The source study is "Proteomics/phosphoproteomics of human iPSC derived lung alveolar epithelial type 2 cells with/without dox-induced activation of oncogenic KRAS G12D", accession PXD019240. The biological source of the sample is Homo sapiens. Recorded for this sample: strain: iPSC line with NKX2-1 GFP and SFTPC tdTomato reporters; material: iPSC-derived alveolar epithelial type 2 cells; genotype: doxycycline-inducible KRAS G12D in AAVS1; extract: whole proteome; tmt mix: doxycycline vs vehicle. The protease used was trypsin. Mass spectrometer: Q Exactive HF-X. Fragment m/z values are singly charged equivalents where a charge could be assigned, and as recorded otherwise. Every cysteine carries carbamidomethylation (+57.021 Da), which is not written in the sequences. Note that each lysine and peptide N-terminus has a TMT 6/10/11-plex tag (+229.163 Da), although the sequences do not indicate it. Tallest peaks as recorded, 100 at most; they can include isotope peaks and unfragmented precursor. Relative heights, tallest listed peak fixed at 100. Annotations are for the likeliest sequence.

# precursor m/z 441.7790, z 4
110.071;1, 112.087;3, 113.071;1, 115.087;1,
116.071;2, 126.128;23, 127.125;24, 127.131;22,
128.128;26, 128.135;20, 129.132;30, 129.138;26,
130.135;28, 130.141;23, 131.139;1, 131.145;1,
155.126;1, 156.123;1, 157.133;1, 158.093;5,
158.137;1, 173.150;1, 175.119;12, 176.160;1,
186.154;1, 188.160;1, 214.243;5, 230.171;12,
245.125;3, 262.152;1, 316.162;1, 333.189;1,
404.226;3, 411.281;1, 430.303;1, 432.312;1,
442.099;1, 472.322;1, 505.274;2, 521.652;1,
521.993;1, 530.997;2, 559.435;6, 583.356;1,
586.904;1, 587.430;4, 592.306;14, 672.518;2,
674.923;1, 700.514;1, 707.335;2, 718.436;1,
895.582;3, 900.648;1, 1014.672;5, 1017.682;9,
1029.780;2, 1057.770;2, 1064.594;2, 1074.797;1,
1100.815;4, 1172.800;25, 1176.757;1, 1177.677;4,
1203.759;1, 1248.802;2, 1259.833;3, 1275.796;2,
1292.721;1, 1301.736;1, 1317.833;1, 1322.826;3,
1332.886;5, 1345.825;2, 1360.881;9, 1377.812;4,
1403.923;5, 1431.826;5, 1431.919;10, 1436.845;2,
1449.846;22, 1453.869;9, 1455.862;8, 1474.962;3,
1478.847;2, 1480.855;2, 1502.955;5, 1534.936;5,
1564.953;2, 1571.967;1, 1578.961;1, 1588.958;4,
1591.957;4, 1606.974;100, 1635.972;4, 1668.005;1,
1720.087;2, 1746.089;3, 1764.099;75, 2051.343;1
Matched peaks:
y1: 175.119
y2: 262.152
y3: 333.189
y4: 404.226
y5: 505.274
y6: 592.306
y7: 707.335
y8: 1064.594
y9: 1177.677
b1: 587.430
b2: 700.514
b3: 1057.770
b4: 1172.800
b4++: 586.904
b5: 1259.833
b6: 1360.881
b7: 1431.919
b8: 1502.955
y1-NH3: 158.093
y2-NH3: 245.125
y3-NH3: 316.162
b9-H2O: 1571.967
a1: 559.435
a2: 672.518
a3: 1029.780
a6: 1332.886
a7: 1403.923
a8: 1474.962
prec: 1764.099
Imm-R-NH3: 112.087
whole tag: 230.171
tag reporter: 126.128
tag reporter: 127.125
tag reporter: 127.131
tag reporter: 128.128
tag reporter: 128.135
tag reporter: 129.132
tag reporter: 129.138
tag reporter: 130.135
tag reporter: 130.141
tag reporter: 131.139
tag reporter: 131.145
Leading candidate: KIKDSTAASR
ID confidence: 0.99
PTMs: only the fixed ones | Formula: C68[13C]12H141N18[15N]3O22 | Calculated mass: 1763.0874 Da | Error: -0.3 ppm | Bond coverage: 9 of 9 | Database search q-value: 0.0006 | From protein: Phosphatidylinositol-binding clathrin assembly protein (PICALM, Q13492) | Species: Homo sapiens | Precursor neutral mass: 1763.087 Da